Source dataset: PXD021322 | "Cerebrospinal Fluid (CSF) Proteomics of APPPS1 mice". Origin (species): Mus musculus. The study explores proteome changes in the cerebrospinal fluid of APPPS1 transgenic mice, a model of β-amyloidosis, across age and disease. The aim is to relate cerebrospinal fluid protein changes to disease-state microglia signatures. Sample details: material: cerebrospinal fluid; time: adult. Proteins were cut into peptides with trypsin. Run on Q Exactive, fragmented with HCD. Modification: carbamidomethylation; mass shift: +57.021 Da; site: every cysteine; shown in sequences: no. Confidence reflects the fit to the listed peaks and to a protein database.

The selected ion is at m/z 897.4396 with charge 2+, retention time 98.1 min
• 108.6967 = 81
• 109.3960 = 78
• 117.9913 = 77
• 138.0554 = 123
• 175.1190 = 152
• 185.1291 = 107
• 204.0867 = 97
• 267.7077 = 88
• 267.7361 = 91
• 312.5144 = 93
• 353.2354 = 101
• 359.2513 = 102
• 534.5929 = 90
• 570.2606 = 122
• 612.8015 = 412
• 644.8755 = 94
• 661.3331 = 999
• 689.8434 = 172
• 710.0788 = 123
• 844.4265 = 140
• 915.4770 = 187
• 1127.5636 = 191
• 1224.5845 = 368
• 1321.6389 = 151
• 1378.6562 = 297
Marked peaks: 175.1190 (y1 +R); 844.4265 (y7); 915.4770 (y8 +A); 1127.5636 (y10 +PD); 1224.5845 (y11 +P); 612.8015 (y11++); 1321.6389 (y12 +P); 661.3331 (y12++); 1378.6562 (y13 +G); 689.8434 (y13++); 185.1291 (b2 +LA); 570.2606 (b6)
Peptide candidates:
1. LAACGPPPDAPCAELVR - 0.99
Error: +2.6 ppm; Bonds covered: 8 of 16; Protein match: Insulin-like growth factor-binding protein 2 (Igfbp2, P47877); Protein positions: 48-64; Precursor neutral mass: 1792.865 Da; Order not fixed by the main ion series: L1-A2, A3-C4, P8-D9, P11-V16